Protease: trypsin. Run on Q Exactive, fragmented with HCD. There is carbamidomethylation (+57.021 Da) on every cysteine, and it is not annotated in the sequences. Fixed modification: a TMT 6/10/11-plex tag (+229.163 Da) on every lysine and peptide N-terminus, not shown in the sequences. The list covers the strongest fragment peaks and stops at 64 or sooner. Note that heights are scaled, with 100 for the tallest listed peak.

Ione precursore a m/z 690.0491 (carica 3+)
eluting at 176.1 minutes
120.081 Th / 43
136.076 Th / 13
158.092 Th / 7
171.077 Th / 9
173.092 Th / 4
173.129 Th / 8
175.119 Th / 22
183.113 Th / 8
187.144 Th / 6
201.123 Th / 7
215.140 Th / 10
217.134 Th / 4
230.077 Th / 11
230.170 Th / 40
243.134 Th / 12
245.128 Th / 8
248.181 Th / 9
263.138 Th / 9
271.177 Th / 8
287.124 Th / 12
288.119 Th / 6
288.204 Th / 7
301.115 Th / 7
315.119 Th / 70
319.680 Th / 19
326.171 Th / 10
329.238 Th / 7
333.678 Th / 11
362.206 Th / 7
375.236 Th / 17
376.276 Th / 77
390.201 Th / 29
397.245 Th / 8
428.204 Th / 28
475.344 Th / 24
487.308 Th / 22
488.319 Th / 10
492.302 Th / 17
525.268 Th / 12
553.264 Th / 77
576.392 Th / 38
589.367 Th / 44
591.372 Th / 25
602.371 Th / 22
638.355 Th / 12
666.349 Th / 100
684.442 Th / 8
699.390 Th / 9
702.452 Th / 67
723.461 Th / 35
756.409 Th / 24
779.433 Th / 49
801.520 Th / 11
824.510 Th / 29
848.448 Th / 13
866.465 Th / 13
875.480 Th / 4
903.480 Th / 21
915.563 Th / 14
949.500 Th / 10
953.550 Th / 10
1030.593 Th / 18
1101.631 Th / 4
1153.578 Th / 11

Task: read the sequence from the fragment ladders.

Neutral mass 2067.125 Da (precursor m/z 690.0491, 3+).

The y ions, taken from the C-terminus, build up from water plus a proton (19.018):
y1 175.119: +156.101 = R
y2 288.204: +113.085 = L/I
y3 375.236: +87.032 = S
y4 488.319: +113.083 = L/I
y5 589.367: +101.048 = T
y6 702.452: +113.085 = L/I
y7 801.520: +99.068 = V
y8 915.563: +114.043 = N
y9 1030.593: +115.030 = D
y10 1101.631: +71.038 = A
MH+ exceeds the last y ion by 966.50, corresponding to residues left unassigned

Take a proton (1.007) as the start and read the b series from the N-terminus:
b1 390.201: +389.194 = C(+57.02) with the terminal +229.16
b2 553.264: +163.063 = Y
b3 666.349: +113.085 = L/I
b4 779.433: +113.084 = L/I
b5 866.465: +87.032 = S
b 1153.578: +287.113 = tentatively T + W, order unknown

Across the two ladders, b 866.465 to the complement of y 1101.631: 101.04 = T

It matches CYILSTADNVLTLSLR, which is 2067.124 Da by calculation. Note that the steps do not separate L from I.

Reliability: very high
Fragment annotation: 136.076 [imm Y], 158.092 [y1-NH3], 173.092 [internal TA], 173.129 [internal LS-CO], 175.119 [y1], 183.113 [internal LS-H2O], 187.144 [internal LT-CO], 201.123 [internal LS], 215.140 [internal LT], 230.077 [internal DN], 230.170 [tag ion], 271.177 [y2-NH3], 288.119 [internal TAD], 288.204 [y2], 301.115 [internal ADN], 362.206 [a1], 375.236 [y3], 390.201 [b1], 488.319 [y4], 525.268 [a2], 553.264 [b2], 589.367 [y5], 638.355 [a3], 666.349 [b3], 684.442 [y6-H2O], 702.452 [y6], 779.433 [b4], 801.520 [y7], 848.448 [b5-H2O], 866.465 [b5], 915.563 [y8], 949.500 [b6-H2O], 1030.593 [y9], 1101.631 [y10], 1153.578 [b8]